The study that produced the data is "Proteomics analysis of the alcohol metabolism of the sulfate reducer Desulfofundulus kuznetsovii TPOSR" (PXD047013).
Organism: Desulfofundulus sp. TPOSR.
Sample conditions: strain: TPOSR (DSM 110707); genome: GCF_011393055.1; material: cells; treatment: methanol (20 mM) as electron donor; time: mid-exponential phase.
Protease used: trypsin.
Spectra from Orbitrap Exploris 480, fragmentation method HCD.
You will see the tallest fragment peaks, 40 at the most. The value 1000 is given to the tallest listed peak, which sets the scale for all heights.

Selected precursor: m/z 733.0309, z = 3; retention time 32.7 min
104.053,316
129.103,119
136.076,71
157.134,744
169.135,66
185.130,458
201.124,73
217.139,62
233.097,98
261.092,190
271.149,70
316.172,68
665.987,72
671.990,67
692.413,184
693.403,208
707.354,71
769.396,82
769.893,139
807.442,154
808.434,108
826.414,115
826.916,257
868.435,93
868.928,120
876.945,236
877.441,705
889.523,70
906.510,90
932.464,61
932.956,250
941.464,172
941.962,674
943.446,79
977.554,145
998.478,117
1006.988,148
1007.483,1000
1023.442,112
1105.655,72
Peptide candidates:
#1 ALMETNGDMEKAVDFLREK (confidence 99%)
Molecular formula: C93H153N25O32S2 | Mass error: +7.0 ppm | Share of listed intensity explained: 51% | Backbone bonds with an ion: 10 of 18 | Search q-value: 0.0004 | Measured neutral mass: 2196.071 Da | Residues whose order the peaks leave open: A1-L2, G7-E10, F15-K19
Fragment assignments: 104.053 Imm-M, 129.103 y1-H2O, 157.134 a2, 185.130 b2, 233.097 int ME-CO, 261.092 int ME, 316.172 b3, 692.413 y5, 769.396 y13(2+), 769.893 y13(2+)+i, 807.442 y6, 826.414 y14(2+), 868.435 y15-NH3(2+), 876.945 y15(2+), 906.510 y7, 932.464 y16-H2O(2+), 932.956 y16-NH3(2+), 941.464 y16(2+), 977.554 y8, 998.478 y17-NH3(2+), 1006.988 y17(2+), 1105.655 y9